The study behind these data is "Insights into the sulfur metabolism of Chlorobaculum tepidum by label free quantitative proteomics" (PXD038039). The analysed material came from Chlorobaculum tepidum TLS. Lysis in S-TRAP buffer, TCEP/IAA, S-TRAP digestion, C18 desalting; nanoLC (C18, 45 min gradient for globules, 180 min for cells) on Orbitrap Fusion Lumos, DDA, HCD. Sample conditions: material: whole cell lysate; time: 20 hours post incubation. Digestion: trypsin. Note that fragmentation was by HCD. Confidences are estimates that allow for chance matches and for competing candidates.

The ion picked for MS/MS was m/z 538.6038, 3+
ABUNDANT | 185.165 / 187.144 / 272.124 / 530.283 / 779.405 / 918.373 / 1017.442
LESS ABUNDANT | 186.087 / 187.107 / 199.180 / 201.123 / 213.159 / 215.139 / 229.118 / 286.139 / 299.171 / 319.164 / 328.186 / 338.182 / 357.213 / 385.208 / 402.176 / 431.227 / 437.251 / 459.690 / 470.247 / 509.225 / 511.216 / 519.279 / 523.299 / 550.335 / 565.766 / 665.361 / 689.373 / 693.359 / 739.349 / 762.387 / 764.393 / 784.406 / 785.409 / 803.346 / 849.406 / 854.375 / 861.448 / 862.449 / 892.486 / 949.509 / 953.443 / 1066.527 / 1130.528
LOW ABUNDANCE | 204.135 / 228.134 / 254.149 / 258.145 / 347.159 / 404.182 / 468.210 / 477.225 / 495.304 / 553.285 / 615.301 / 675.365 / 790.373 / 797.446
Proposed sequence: VGDIVIVDGEM[Oxidation]HTGR 99%
Elemental formula: C67H112N20O24S; Precursor error: +1.0 ppm; Explained intensity: 37%; Backbone bonds with an ion: 7 of 14; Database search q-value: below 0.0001; Protein's organism: Chlorobaculum tepidum
Fragment matches:
m/z 470.247: y4
m/z 803.346: y7
m/z 402.176: y7^2+
m/z 918.373: y8
m/z 459.690: y8^2+
m/z 1017.442: y9
m/z 509.225: y9^2+
m/z 1130.528: y10
m/z 565.766: y10^2+
m/z 615.301: y11^2+
m/z 272.124: b3
m/z 385.208: b4
m/z 553.285: y5-CH4SO
m/z 739.349: y7-CH4SO
m/z 854.375: y8-CH4SO
m/z 953.443: y9-CH4SO
m/z 477.225: y9-CH4SO^2+
m/z 1066.527: y10-CH4SO
m/z 357.213: a4
m/z 286.139: int. GDI
m/z 328.186: int. DIV
Likely co-fragmented peptide: QGINDIVYR (2+), giving b2 186.087, b3 299.171, y2 338.182, y3 437.251, y4 550.335, y5 665.361, y6 779.405, y7 892.486, y8 949.509